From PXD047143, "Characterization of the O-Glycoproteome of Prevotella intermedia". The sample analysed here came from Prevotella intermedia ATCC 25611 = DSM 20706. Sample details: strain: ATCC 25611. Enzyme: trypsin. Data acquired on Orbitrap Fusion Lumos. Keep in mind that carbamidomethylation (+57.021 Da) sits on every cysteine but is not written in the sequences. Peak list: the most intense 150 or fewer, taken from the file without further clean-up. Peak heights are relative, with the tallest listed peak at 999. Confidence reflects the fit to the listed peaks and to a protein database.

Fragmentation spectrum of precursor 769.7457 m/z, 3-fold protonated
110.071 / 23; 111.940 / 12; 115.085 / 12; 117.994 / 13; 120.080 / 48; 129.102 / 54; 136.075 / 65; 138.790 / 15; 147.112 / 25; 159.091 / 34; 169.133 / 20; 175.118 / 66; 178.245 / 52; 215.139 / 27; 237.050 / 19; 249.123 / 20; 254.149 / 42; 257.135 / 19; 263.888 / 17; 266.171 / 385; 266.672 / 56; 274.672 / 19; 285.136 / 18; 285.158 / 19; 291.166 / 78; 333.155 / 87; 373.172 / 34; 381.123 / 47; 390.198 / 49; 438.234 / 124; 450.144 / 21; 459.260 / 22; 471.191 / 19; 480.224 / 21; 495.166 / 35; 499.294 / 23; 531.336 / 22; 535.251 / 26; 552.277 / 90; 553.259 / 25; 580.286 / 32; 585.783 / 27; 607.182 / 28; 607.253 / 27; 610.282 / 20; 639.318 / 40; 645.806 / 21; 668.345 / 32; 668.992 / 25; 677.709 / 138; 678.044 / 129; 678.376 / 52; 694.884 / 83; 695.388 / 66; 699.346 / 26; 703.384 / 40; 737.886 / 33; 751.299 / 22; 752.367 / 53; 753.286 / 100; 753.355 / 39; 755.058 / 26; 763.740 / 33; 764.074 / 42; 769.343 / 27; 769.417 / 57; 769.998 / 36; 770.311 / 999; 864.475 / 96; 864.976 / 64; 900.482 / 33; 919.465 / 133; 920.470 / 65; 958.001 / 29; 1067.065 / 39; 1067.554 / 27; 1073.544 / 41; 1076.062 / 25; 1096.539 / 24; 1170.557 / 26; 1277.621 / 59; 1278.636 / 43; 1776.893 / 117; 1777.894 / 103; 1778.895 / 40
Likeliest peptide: FEFRPLEPGFGITIGN(deam)SLRR, 0.90
Elemental formula: C106H163N29O29
Calculated mass: 2306.2172 Da
Error: -0.8 ppm
Matched intensity: 42%
Bonds covered: 9 of 19
Marked peaks: 266.171 [y(4)²⁺] | 677.709 [y(18)³⁺] | 919.465 [b(7)] | 678.044 [y(18)³⁺+i] | 1776.893 [b(16)] | 1777.894 [b(16)+i] | 864.475 [y(16)²⁺] | 694.884 [y(13)²⁺] | 695.388 [y(13)²⁺+i] | 175.118 [y(1)] | 920.470 [b(7)+i] | 864.976 [y(16)²⁺+i] | 1277.621 [b(11)] | 266.672 [y(4)²⁺+i] | 678.376 [y(18)³⁺+2i] | 120.080 [imm F] | 764.074 [precursor-H2O³⁺+i] | 1073.544 [b(9)] | 703.384 [y(6)] | 639.318 [b(11)²⁺] | 1778.895 [b(16)+2i] | 1067.065 [b(19)²⁺] | 373.172 [internal IGN(deam)S] | 900.482 [y(8)-NH3] | 763.740 [precursor-H2O³⁺] | 580.286 [b(4)] | 215.139 [internal IT] | 459.260 [y(8)²⁺] | 531.336 [y(4)] | 249.123 [a(2)]